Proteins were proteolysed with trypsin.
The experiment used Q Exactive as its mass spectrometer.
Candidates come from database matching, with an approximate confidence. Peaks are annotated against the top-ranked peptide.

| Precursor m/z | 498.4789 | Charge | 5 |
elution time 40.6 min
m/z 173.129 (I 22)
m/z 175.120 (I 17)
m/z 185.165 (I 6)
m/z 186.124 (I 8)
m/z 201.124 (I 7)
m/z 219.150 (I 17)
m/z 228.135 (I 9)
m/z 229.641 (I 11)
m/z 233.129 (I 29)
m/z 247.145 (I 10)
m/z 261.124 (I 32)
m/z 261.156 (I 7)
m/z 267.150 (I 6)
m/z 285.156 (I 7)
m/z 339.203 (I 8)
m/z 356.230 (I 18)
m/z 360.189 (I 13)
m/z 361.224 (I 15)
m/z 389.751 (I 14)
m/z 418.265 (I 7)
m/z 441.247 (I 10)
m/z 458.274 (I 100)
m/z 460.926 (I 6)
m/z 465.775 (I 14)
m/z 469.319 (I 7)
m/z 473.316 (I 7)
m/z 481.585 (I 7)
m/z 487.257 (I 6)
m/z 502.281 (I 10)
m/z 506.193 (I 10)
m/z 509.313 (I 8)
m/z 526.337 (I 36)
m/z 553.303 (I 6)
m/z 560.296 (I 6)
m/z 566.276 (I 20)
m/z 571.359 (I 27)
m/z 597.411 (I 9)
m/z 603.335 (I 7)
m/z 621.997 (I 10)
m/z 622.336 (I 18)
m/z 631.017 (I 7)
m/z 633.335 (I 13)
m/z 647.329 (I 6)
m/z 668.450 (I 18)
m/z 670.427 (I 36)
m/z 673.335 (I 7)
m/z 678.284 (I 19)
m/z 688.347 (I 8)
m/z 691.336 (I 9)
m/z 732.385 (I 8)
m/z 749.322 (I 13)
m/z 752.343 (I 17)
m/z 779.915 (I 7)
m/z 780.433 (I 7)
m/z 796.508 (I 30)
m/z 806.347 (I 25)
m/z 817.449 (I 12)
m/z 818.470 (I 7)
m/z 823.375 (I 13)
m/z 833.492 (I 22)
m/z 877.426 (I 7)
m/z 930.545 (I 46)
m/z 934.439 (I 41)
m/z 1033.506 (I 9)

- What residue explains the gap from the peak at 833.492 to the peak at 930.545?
  Gap 97.053: proline (P), residue mass 97.053.

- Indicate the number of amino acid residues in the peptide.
  23 residues in total.

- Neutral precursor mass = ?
  (m/z − 1.00728) × 5 = 2487.358 Da.

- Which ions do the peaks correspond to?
  175.120 y1
361.224 y3
458.274 y4
229.641 y4^2+
571.359 y5
670.427 y6
833.492 y7
930.545 y8
465.775 y8^2+
621.997 y17^3+
356.230 b3
469.319 b4
526.337 b5
441.247 y4-17
339.203 b3-17
509.313 b5-17
186.124 int(GK)
228.135 int(IN)
233.129 int(PY-28)
261.124 int(PY)
285.156 int(NLG)
622.336 y17^3+ iso1

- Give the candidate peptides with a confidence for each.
  KINLGVGAYRDDAGKPYVLPSVR
Confidence in the match: 99%
Other contenders: none in contention

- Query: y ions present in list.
  y1, y3, y4, y5, y6, y7, y8 and y17.

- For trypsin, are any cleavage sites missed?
  The number of missed sites is 2: after K1 and R10.

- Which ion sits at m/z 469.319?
  The identity of the m/z 469.319 peak is b4: the first 4 residues (KINL), charge 1+.